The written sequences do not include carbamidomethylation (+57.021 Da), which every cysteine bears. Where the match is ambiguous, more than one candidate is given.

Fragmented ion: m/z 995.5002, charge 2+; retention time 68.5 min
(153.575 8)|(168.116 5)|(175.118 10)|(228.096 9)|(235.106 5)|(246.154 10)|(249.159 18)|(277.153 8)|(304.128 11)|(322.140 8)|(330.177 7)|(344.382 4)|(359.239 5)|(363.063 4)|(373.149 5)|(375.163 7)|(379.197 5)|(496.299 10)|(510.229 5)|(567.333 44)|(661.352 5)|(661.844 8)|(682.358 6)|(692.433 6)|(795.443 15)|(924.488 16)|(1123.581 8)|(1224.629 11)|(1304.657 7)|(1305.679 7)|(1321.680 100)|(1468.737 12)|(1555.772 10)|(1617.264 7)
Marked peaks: 175.118 (y1 +R) | 246.154 (y2 +A) | 359.239 (y3 +L) | 496.299 (y4 +H) | 567.333 (y5 +A) | 682.358 (y6 +D) | 795.443 (y7 +L) | 924.488 (y8 +E) | 1123.581 (y10 +QA) | 1224.629 (y11 +T) | 1321.680 (y12 +P) | 661.352 (y12^2) | 1468.737 (y13 +F) | 1555.772 (y14 +S) | 277.153 (b2 +IY) | 1304.657 (y12-NH3) | 249.159 (a2) | 235.106 (int(SF)) | 304.128 (int(YGT-H2O)) | 322.140 (int(YGT))
Match: IYGTSFPTQAELDAHLAR
Match confidence: confident
Molecular formula: C89H136N24O28; Matched intensity: 79%

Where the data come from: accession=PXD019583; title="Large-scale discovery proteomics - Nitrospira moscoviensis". The sample is from Nitrospira moscoviensis. Experimental condition: run type: fraction series; strain: M-1; genome: NZ_CP011801.1; material: cells; medium: NOB mineral salts medium with nitrite; setting: membrane bioreactor, steady state; extract: soluble protein fraction, high pH reversed-phase fractionated; fraction: high pH fraction 6. Proteolysis was carried out with trypsin. Instrument: Q Exactive.